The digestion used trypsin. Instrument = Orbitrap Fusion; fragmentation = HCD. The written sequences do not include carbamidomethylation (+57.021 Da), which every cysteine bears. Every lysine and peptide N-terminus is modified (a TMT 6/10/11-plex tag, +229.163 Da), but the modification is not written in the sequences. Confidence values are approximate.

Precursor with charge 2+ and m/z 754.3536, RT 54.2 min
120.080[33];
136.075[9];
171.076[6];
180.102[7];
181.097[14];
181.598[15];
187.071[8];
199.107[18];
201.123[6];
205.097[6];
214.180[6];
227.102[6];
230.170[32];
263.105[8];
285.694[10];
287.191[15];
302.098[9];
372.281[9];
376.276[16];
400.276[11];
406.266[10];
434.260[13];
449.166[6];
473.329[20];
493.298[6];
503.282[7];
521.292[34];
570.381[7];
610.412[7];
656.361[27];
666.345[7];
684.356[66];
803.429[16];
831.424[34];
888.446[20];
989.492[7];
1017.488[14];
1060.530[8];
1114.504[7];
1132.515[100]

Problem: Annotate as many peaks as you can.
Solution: 263.11 [y2 +M[+15.9949]P]; 287.19 [b1 +G]; 434.26 [b2 +F]; 521.29 [b3 +S]; 684.36 [b4 +Y]; 831.42 [b5 +F]; 888.45 [b6 +G]; 1017.49 [b7 +E]; 1132.52 [b8 +D]; 199.11 [y2-CH4SO]; 503.28 [b3-H2O]; 666.35 [b4-H2O]; 1114.50 [b8-H2O]; 406.27 [a2]; 493.30 [a3]; 656.36 [a4]; 803.43 [a5]; 989.49 [a7]; 187.07 [internal GE]; 205.10 [internal FG]; 302.10 [internal GED]; 449.17 [internal FGED]; 120.08 [immonium F]; 136.08 [immonium Y]; 230.17 [intact tag]

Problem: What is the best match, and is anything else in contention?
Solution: GFSYFGEDLM[+15.9949]P
ID confidence: high

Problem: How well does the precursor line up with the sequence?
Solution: The error is +1.5 ppm, given a calculated m/z of 754.3525.